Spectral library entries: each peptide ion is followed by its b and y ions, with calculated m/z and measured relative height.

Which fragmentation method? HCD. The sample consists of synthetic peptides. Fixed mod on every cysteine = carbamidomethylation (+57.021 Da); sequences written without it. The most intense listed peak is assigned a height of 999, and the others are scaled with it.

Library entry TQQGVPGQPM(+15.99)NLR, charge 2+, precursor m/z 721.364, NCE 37
<peaks>
* 175.119 [129] "y1"
* 230.114 [644] "b2"
* 288.203 [32] "y2"
* 358.172 [129] "b3"
* 402.246 [64] "y3"
* 415.194 [258] "b4"
* 464.737 [97] "y8 2+"
* 514.262 [32] "b5"
* 646.334 [193] "y5"
* 831.414 [64] "y7"
* 928.467 [999] "y8"
* 1084.557 [97] "y10"
* 1212.615 [64] "y11"
</peaks>

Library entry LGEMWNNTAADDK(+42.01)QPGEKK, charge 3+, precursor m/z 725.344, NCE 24
<peaks>
* 147.113 [20] "y1"
* 171.113 [140] "b2"
* 275.208 [20] "y2"
* 300.155 [320] "b3"
* 431.196 [90] "b4"
* 486.261 [20] "y8 2+"
* 558.325 [200] "y5"
* 579.293 [80] "y10 2+"
* 614.812 [40] "y11 2+"
* 665.336 [90] "y12 2+"
* 722.357 [180] "y13 2+"
* 779.379 [500] "y14 2+"
* 856.489 [30] "y7"
* 872.418 [999] "y15 2+"
* 937.939 [579] "y16 2+"
* 1002.460 [230] "y17 2+"
* 1030.971 [589] "y18 2+"
* 1086.543 [30] "y9"
* 1157.580 [40] "y10"
* 1228.617 [40] "y11"
</peaks>

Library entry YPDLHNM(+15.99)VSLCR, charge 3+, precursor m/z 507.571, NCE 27
<peaks>
* 175.119 [20] "y1"
* 261.123 [40] "b2"
* 335.150 [30] "y2"
* 370.672 [20] "b6 2+"
* 376.150 [10] "b3"
* 444.189 [60] "b7 2+"
* 448.234 [60] "y3"
* 516.739 [100] "y8 2+"
* 535.266 [190] "y4"
* 573.281 [170] "y9 2+"
* 626.293 [20] "b5"
* 630.795 [270] "y10 2+"
* 634.334 [80] "y5"
* 679.321 [999] "y11 2+"
* 781.370 [20] "y6"
* 895.412 [60] "y7"
* 1032.471 [10] "y8"
</peaks>

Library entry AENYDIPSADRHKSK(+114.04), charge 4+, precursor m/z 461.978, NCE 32
<peaks>
* 201.087 [150] "b2"
* 261.156 [70] "y1"
* 315.130 [120] "b3"
* 348.188 [110] "y2"
* 380.535 [120] "y9 3+"
* 385.225 [20] "y5 2+"
* 476.283 [30] "y3"
* 478.193 [30] "b4"
* 478.257 [50] "y7 2+"
* 521.773 [210] "y8 2+"
* 570.299 [999] "y9 2+"
* 593.220 [150] "b5"
* 613.342 [20] "y4"
* 626.841 [70] "y10 2+"
* 684.355 [60] "y11 2+"
* 765.887 [20] "y12 2+"
* 769.443 [30] "y5"
* 884.470 [20] "y6"
* 955.507 [30] "y7"
* 1042.539 [70] "y8"
* 1139.592 [20] "y9"
</peaks>

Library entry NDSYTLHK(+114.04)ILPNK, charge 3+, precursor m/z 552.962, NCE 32
<peaks>
* 147.113 [170] "y1"
* 230.077 [330] "b2"
* 261.156 [150] "y2"
* 317.109 [40] "b3"
* 358.208 [999] "y3"
* 471.293 [250] "y4"
* 482.290 [220] "y7 2+"
* 538.832 [160] "y8 2+"
* 584.377 [100] "y5"
* 589.356 [440] "y9 2+"
* 670.888 [290] "y10 2+"
* 714.404 [450] "y11 2+"
* 771.917 [240] "y12 2+"
* 826.515 [130] "y6"
* 963.573 [130] "y7"
* 1076.657 [50] "y8"
</peaks>

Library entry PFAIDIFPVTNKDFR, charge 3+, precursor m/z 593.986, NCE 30
<peaks>
* 175.119 [130] "y1"
* 219.111 [70] "y3 2+"
* 245.128 [380] "b2"
* 316.166 [330] "b3"
* 322.187 [619] "y2"
* 390.704 [50] "y6 2+"
* 429.250 [70] "b4"
* 437.214 [40] "y3"
* 440.238 [30] "y7 2+"
* 488.764 [529] "y8 2+"
* 544.277 [300] "b5"
* 562.298 [180] "y9 2+"
* 565.309 [150] "y4"
* 657.361 [360] "b6"
* 676.354 [230] "y11 2+"
* 679.352 [110] "y5"
* 729.885 [70] "b13 2+"
* 732.896 [150] "y12 2+"
* 768.414 [360] "y13 2+"
* 780.400 [350] "y6"
* 804.429 [200] "b7"
* 841.949 [180] "y14 2+"
* 879.468 [140] "y7"
* 976.521 [999] "y8"
* 1123.589 [240] "y9"
* 1215.641 [60] "b11"
</peaks>

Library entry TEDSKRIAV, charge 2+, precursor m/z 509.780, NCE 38
<peaks>
* 118.086 [70] "y1"
* 189.123 [70] "y2"
* 231.098 [270] "b2"
* 337.221 [140] "y6 2+"
* 346.124 [80] "b3"
* 359.180 [30] "b6 2+"
* 394.735 [170] "y7 2+"
* 415.722 [40] "b7 2+"
* 458.309 [90] "y4"
* 459.256 [70] "y8 2+"
* 586.404 [150] "y5"
* 673.436 [450] "y6"
* 717.353 [80] "b6"
* 788.462 [999] "y7"
* 917.505 [150] "y8"
</peaks>

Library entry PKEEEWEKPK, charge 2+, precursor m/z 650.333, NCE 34
<peaks>
* 147.113 [290] "y1"
* 226.155 [749] "b2"
* 244.166 [999] "y2"
* 355.198 [220] "b3"
* 372.261 [230] "y3"
* 484.240 [60] "b4"
* 501.303 [80] "y4"
* 528.753 [40] "b8 2+"
* 537.759 [20] "y8 2+"
* 577.280 [60] "b9 2+"
* 601.806 [410] "y9 2+"
* 613.283 [100] "b5"
* 687.382 [170] "y5"
* 799.362 [120] "b6"
* 816.425 [120] "y6"
* 928.405 [260] "b7"
* 945.468 [220] "y7"
* 1056.500 [300] "b8"
* 1074.510 [699] "y8"
* 1202.605 [120] "y9"
</peaks>

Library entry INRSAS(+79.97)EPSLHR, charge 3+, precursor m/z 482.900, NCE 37
<peaks>
* 156.593 [40] "y2 2+"
* 175.119 [470] "y1"
* 213.135 [30] "y3 2+"
* 228.134 [20] "b2"
* 256.651 [20] "y4 2+"
* 305.177 [350] "y5 2+"
* 312.178 [350] "y2"
* 384.235 [90] "b3"
* 425.262 [390] "y3"
* 471.267 [60] "b4"
* 512.294 [999] "y4"
* 542.305 [130] "b5"
* 609.347 [949] "y5"
* 738.389 [10] "y6"
</peaks>

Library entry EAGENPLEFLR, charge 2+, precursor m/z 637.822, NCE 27
<peaks>
* 175.119 [80] "y1"
* 201.087 [60] "b2"
* 258.108 [40] "b3"
* 288.203 [70] "y2"
* 387.151 [50] "b4"
* 387.729 [120] "y6 2+"
* 435.271 [190] "y3"
* 444.751 [90] "y7 2+"
* 501.194 [40] "b5"
* 564.314 [190] "y4"
* 573.301 [20] "y10 2+"
* 677.398 [80] "y5"
* 711.331 [10] "b7"
* 774.451 [999] "y6"
* 840.373 [10] "b8"
* 888.494 [350] "y7"
* 1017.536 [50] "y8"
* 1074.558 [230] "y9"
* 1145.595 [20] "y10"
</peaks>

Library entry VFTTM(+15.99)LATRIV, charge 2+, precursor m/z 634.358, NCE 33
<peaks>
* 118.086 [30] "y1"
* 231.170 [90] "y2"
* 247.144 [979] "b2"
* 348.192 [190] "b3"
* 387.271 [260] "y3"
* 410.241 [130] "y7 2+"
* 449.239 [10] "b4"
* 460.765 [130] "y8 2+"
* 488.319 [509] "y4"
* 511.289 [40] "y9 2+"
* 519.276 [90] "b9 2+"
* 559.356 [999] "y5"
* 575.818 [190] "b10 2+"
* 596.275 [30] "b5"
* 672.440 [899] "y6"
* 709.359 [10] "b6"
* 819.476 [490] "y7"
* 920.523 [450] "y8"
* 1021.571 [719] "y9"
* 1037.545 [60] "b9"
* 1150.629 [20] "b10"
* 1168.639 [90] "y10"
</peaks>